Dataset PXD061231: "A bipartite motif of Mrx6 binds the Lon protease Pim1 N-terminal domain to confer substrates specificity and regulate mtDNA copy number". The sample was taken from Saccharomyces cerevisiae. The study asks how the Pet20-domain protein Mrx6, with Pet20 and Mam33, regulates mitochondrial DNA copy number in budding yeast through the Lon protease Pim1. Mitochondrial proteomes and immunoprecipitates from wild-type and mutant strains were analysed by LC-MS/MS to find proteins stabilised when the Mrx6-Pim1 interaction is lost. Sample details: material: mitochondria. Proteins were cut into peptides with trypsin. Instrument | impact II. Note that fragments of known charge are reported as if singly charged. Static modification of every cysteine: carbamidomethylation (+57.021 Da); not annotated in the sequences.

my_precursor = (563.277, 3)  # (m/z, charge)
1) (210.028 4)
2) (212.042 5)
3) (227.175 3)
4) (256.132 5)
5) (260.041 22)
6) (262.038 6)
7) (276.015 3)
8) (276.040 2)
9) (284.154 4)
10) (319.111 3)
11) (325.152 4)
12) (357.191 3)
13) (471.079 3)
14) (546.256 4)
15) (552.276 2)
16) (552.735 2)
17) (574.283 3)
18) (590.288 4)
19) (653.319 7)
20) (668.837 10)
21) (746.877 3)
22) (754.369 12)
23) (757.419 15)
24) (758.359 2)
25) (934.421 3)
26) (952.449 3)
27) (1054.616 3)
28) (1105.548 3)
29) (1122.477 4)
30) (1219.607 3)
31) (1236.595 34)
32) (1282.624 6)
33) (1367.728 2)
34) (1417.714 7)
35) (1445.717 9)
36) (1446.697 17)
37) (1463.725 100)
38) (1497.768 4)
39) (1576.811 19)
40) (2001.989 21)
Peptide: ATTSITSNSATTTFER
Estimated confidence: good, 90%
Mods: none
Elemental formula: C69H114N20O29
Calculated mass: 1686.8061 Da
Share of listed intensity explained: 8%
Bonds covered: 4 of 15
From protein: Mitochondrial COX1 translation regulator PET309 (PET309, P32522)
Residues: 70-85
Organism: Saccharomyces cerevisiae
Stretches of unproven order: A1-T2, T3-A10, T13-R16
Annotated peaks:
754.37 → y6+
653.32 → y5+
256.13 → b3-H2O+
552.28 → y4+
758.36 → y14++